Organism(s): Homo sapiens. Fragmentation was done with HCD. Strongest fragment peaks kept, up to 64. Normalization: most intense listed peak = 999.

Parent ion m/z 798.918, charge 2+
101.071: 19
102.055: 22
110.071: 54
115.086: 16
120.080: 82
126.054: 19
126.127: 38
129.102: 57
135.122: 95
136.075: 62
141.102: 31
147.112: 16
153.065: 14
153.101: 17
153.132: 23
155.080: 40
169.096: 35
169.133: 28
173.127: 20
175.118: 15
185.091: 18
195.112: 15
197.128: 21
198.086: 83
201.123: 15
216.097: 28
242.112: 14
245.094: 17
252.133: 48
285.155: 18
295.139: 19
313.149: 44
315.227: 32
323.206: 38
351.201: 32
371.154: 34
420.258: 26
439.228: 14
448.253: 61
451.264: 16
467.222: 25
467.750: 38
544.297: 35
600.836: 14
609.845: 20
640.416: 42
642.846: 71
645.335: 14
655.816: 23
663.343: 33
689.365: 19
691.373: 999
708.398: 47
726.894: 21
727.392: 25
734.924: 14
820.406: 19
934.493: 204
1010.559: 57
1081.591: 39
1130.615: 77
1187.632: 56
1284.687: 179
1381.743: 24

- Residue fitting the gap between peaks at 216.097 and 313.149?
  The separation is 97.052, consistent with proline (P) at residue mass 97.053.

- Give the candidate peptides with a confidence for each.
  GSAPPGPVPEGSIRIY
Estimated confidence: 99%

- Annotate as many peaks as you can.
  102.055 (immonium E), 136.075 (immonium Y), 141.102 (int AP-CO), 155.080 (int PG), 169.096 (int AP), 169.133 (int PV-CO), 173.127 (int SI-CO), 195.112 (int PP), 197.128 (int PV), 198.086 (b3-H2O), 201.123 (int SI), 216.097 (b3), 252.133 (int PPG), 285.155 (a4), 295.139 (b4-H2O), 313.149 (b4), 351.201 (int PGPV), 371.154 (int PEGS), 439.228 (a6), 448.253 (int PPGPV), 451.264 (y3), 467.222 (b6), 467.750 (y8(2+)), 642.846 (y12(2+)), 645.335 (b8-H2O), 663.343 (b8), 691.373 (y13(2+)), 708.398 (y6), 726.894 (y14(2+)), 727.392 (y14(2+) isotope), 934.493 (y8), 1130.615 (y10), 1187.632 (y11), 1284.687 (y12), 1381.743 (y13)

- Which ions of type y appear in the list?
  y3, y6, y8, y10, y11, y12, y13 and y14.

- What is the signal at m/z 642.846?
  The peak at m/z 642.846 belongs to y12(2+), i.e. the last 12 residues (PGPVPEGSIRIY), charge 2+.

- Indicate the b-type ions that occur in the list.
  b3, b4, b6 and b8.

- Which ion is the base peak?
  The m/z 691.373 peak is y13(2+), meaning the last 13 residues (PPGPVPEGSIRIY), charge 2+.